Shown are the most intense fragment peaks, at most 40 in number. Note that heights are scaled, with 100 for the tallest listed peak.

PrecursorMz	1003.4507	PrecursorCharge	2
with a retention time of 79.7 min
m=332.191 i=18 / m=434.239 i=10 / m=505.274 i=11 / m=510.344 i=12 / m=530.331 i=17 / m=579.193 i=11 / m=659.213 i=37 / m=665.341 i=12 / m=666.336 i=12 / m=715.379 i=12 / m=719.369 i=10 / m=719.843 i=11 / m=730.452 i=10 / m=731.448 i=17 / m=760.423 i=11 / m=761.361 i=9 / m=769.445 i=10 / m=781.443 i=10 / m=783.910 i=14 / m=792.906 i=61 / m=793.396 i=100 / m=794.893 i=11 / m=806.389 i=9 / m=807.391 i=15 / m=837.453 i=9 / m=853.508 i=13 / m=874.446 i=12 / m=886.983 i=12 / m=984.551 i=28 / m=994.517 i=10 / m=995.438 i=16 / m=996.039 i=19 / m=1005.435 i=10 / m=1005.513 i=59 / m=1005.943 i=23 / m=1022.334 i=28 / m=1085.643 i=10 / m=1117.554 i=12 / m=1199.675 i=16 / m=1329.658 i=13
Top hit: C(+39.99)DYPSAC(+57.02)NAMETLLIHK
Conf.: 0.40
Runners-up: something unlisted - 0.60
Neutral mass: 2004.887 Da
Explained peaks: {"y14++": 792.906, "b6-H2O": 659.213, "b9": 1022.334, "y8": 984.551, "y11": 1329.658, "y7": 853.508, "y15++": 874.446, "y4": 510.344, "y11++": 665.341}

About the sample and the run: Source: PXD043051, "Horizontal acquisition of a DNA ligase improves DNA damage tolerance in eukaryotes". Derived from Adineta vaga. The sample: material: whole animal soluble protein extract. Proteins were subjected to digestion with trypsin. The mass spectrometer used for acquisition was timsTOF Pro.